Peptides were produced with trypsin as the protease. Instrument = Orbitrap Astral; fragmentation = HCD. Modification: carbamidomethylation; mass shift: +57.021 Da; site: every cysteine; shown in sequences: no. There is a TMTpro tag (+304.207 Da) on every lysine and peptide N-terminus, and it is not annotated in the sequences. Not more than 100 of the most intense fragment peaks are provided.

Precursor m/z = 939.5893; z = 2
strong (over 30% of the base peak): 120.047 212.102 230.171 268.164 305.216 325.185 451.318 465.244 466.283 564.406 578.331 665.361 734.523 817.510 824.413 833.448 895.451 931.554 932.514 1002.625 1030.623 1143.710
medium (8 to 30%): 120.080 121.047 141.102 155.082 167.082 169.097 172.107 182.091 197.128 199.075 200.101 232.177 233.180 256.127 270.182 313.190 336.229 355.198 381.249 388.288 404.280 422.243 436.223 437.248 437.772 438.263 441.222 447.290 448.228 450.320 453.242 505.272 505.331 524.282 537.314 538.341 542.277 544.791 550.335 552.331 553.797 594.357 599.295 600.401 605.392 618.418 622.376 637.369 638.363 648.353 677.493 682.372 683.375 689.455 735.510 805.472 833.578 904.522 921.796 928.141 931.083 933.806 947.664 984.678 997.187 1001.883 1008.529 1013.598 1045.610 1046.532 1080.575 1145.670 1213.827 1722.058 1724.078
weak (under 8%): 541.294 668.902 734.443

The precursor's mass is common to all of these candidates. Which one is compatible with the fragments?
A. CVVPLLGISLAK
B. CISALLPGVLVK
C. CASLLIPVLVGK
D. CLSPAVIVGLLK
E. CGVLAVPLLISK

Best fit: D

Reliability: 99%
Fragment annotation:
  451.318 y1
  665.361 b3
  465.244 b1
  578.331 b2
  734.523 y4
  932.514 b6
  833.448 b5
  305.216 whole tag
  564.406 y2
  268.164 PAV internal
  437.248 a1
  833.578 y5
  550.335 a2
  1045.610 b7
  637.369 a3
  381.249 PAVI internal
  1213.827 y9
  677.493 y3
  270.182 IVG internal
  355.198 SPAV internal
  904.522 a6
  931.083 p-NH3 2+